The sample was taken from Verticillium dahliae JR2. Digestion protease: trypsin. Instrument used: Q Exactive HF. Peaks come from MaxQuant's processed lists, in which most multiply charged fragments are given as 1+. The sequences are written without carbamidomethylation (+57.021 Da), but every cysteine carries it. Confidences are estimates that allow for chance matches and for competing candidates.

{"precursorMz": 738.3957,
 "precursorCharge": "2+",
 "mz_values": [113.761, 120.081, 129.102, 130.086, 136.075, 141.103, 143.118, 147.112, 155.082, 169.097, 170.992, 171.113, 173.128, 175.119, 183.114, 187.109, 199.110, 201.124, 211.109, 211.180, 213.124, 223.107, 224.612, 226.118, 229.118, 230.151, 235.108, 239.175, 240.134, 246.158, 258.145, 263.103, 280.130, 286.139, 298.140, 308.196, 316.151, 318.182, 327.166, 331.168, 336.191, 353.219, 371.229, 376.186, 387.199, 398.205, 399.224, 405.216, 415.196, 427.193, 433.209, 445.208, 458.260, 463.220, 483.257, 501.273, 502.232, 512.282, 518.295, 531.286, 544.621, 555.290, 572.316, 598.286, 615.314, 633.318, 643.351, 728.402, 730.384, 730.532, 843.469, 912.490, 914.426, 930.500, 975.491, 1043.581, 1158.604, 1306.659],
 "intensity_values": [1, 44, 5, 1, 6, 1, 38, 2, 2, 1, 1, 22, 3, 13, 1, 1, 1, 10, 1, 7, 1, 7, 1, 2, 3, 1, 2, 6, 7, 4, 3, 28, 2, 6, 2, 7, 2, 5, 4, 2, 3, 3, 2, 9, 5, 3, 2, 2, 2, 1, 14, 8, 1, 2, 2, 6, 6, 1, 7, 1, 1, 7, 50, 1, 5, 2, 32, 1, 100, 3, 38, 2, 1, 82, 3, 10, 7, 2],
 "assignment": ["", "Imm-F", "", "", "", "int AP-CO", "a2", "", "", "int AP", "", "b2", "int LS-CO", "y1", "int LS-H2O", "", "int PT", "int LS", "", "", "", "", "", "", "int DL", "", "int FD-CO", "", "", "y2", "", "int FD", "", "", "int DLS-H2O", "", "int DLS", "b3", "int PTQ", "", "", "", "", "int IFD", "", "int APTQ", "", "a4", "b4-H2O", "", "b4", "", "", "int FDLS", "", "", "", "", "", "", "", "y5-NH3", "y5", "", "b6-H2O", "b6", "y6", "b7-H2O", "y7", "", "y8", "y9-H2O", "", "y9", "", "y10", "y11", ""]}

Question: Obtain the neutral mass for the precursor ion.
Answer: The calculation (m/z − 1.00728) × 2 returns 1474.777 Da.

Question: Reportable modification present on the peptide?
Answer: None to report.

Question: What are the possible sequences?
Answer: GIFDLSISAPTQAR - 99%